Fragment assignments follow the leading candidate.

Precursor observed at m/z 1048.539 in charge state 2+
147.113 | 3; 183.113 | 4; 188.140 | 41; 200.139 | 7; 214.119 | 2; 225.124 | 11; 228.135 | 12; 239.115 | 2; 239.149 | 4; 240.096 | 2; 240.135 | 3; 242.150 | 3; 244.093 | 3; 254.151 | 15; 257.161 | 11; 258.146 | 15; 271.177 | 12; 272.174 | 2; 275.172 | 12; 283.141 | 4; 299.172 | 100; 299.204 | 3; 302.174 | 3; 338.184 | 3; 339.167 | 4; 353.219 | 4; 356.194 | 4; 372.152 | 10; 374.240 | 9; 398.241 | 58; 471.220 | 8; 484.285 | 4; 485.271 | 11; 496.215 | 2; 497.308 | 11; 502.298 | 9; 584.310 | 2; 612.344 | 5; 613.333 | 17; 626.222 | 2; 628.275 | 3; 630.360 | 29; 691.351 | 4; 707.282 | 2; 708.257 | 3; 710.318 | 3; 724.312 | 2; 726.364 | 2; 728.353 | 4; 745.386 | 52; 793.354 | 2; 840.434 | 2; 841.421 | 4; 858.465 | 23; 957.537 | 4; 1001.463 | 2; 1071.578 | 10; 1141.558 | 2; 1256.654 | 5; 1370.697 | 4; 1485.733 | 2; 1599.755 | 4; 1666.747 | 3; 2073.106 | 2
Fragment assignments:
147.11,y1+
275.17,y2+
374.24,y3+
502.30,y4+
630.36,y5+
745.39,y6+
858.47,y7+
957.54,y8+
1071.58,y9+
1256.65,y11+
1370.70,y12+
1485.73,y13+
1599.76,y14+
299.17,b2+
398.24,b3+
497.31,b4+
840.43,b7+
257.16,y2-H2O+
258.15,y2-NH3+
484.29,y4-H2O+
485.27,y4-NH3+
613.33,y5-NH3+
728.35,y6-NH3+
841.42,y15-NH3++
271.18,a2+
200.14,internal QV-CO
214.12,internal VN
228.14,internal QV
244.09,internal DQ
356.19,internal QQV
372.15,internal DQQ
471.22,internal DQQV
Match: (cam)-IQVVNDNGQNVLDQQVQK
Confidence in the match: 75%

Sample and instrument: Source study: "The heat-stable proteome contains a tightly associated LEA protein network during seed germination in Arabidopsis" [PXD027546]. The sample under study is from Arabidopsis thaliana. Heat-stable protein fraction (95 °C, 10 min); filter-aided urea digestion with trypsin/Lys-C; C18 desalting; nanoLC on a PepMap C18 25 cm column with a 120 min gradient; Q Exactive HF, data-dependent top-10 positive-mode acquisition. The digestion used trypsin. Acquisition: HCD on Q Exactive HF.